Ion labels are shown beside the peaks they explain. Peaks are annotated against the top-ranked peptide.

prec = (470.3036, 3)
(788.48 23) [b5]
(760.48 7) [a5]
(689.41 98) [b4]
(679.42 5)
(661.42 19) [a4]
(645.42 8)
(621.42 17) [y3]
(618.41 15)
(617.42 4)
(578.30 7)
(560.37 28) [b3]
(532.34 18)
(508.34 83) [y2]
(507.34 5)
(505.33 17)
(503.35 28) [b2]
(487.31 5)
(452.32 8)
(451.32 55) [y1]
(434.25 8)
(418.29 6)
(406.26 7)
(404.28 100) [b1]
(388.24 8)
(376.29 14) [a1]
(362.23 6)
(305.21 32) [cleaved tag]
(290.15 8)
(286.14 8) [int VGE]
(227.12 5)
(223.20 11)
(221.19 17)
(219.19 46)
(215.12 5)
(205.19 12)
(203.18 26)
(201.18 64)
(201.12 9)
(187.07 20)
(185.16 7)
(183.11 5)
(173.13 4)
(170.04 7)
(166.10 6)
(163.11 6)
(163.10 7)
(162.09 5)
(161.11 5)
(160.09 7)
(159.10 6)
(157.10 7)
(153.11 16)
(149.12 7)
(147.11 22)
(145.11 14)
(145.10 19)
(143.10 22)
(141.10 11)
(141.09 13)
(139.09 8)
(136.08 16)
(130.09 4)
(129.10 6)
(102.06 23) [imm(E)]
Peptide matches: {"(itraq8)-VVGEVLGK(itraq8)": "99%"}
PTMs: an iTRAQ 8-plex tag on the N-terminus and an iTRAQ 8-plex tag on K8
Mass error: -1.5 ppm
Bond coverage: 7 of 7
Protein match: DNA gyrase subunit A (gyrA, B0JNA3)
Location: 69-76
Protein's organism: Microcystis aeruginosa
Order not fixed by the main ion series: none

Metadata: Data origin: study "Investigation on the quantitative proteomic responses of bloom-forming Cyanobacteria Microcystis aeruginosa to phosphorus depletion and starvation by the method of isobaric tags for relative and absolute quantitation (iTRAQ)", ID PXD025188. Sample species: Microcystis aeruginosa. Cells ground in liquid nitrogen, TCA/acetone precipitation, SDT lysis, FASP trypsin digestion, 8-plex iTRAQ labelling, pooled, SCX fractionation into 15 fractions, C18 nanoLC-MS/MS (60 min) on Q Exactive, positive mode, top-10 HCD. The sample: strain: FACHB-905; material: cells; medium: BG-11 with varied phosphorus; time: 7 days; mixed conditions: phosphorus 5.4 mg/L (2 replicates), 0.054 mg/L (3 replicates), 0 mg/L (3 replicates); fraction: SCX fraction 6. The protease used was trypsin. Measured on Q Exactive HF (HCD).